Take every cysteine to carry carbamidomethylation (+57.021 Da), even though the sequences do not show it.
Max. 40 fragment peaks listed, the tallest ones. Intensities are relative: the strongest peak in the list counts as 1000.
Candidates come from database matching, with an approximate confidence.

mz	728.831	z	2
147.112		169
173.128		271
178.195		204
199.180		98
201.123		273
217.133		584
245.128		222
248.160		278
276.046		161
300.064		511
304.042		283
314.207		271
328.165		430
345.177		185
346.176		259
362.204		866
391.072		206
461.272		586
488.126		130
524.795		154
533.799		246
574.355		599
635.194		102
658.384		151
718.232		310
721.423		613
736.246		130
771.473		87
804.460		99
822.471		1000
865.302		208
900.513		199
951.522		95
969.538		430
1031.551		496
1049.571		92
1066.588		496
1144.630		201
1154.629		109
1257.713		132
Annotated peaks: none
ID: none found

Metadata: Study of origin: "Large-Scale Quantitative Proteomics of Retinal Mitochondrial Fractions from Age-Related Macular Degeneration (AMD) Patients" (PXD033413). Sampled organism(s): Homo sapiens. Conditions of this sample: material: retinal pigment epithelium, organelle-enriched fraction; clinical group: no AMD (Minnesota Grading System stage 1). The protease here was trypsin. Instrument: Orbitrap Fusion Lumos.